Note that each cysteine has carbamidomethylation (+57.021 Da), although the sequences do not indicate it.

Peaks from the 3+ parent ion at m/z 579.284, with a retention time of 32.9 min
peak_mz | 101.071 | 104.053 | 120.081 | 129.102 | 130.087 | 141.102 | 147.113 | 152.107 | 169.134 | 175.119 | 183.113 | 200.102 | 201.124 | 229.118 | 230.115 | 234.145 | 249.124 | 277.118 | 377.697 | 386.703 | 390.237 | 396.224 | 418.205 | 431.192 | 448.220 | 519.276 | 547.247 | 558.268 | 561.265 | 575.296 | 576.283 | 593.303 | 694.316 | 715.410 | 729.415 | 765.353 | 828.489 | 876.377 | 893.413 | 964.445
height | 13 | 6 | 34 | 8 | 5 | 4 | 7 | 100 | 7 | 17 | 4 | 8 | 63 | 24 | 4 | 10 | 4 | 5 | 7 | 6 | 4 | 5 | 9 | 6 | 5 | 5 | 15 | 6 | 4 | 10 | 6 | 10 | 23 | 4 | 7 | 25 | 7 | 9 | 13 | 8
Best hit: QTFAQK[Crotonyl]AQAFEQDR
Estimated confidence: almost certain, 99%
Alternatives: none
Modified residues: crotonylation on K6
Formula: C76H114N22O25
Monoisotopic mass: 1734.8325 Da
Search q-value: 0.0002
Taxon: Escherichia coli
Assignments:
ion	m/z
a1	101.071
Imm-F	120.081
y1	175.119
b2	230.115
b6-H2O 2+	377.697
b6 2+	386.703
internal AQK[Crotonyl]	396.224
y3	418.205
b4-NH3	431.192
b4	448.220
y4	547.247
b5-H2O	558.268
b5	576.283
y5	694.316
y6	765.353
y7-NH3	876.377
y7	893.413
y8	964.445

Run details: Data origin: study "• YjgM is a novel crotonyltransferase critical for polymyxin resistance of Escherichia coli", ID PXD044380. Sample source (organism): Escherichia coli. Protein cleavage by trypsin. The peptide ions were fragmented by HCD; the mass spectrometer was Q Exactive.